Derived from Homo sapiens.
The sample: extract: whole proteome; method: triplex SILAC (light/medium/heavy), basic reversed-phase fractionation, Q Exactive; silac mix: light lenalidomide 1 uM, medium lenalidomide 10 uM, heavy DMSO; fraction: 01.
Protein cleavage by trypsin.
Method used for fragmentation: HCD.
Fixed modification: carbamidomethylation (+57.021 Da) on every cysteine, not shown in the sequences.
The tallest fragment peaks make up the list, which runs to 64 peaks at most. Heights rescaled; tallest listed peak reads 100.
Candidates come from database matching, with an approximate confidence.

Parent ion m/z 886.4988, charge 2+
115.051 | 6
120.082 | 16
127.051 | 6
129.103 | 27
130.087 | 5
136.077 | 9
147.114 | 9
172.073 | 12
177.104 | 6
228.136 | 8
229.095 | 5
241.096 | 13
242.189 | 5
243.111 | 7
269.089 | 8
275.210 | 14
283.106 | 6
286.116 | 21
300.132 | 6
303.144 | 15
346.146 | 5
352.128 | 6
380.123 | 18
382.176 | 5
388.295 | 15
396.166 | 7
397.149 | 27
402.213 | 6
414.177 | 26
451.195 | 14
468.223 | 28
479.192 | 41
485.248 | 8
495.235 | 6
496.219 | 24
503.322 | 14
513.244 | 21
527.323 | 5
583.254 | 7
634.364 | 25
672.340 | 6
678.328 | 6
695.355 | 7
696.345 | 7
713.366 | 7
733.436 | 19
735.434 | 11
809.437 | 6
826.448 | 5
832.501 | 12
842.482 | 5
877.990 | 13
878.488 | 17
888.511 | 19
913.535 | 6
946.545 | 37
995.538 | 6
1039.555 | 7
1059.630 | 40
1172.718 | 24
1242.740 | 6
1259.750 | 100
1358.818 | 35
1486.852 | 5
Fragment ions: b2 (115.051) | y1-H2O (129.103) | y1-NH3 (130.087) | y1 (147.114) | b3 (172.073) | internal QV (228.136) | internal GGN (229.095) | internal LK (242.189) | internal NQ (243.111) | b4-NH3 (269.089) | y2 (275.210) | b4 (286.116) | internal GNQ (300.132) | internal VMD (346.146) | y3 (388.295) | b5-H2O (396.166) | b5-NH3 (397.149) | b5 (414.177) | a6 (485.248) | b6-H2O (495.235) | b6-NH3 (496.219) | y4 (503.322) | b6 (513.244) | b7-NH3 (583.254) | y5 (634.364) | b8-H2O (695.355) | b8 (713.366) | y6 (733.436) | y13-NH3++ (735.434) | b9 (826.448) | y7 (832.501) | p-NH3++ (877.990) | p-NH3++ iso1 (878.488) | y8 (946.545) | b11 (1039.555) | y9 (1059.630) | y10 (1172.718) | y11 (1259.750) | y12 (1358.818)
Leading candidate: GGGNQVSLLNVVMDLKK [99%]
From protein: Chromodomain-helicase-DNA-binding protein 4 (CHD4, Q14839)
Protein's organism: Homo sapiens
Neutral mass: 1770.983 Da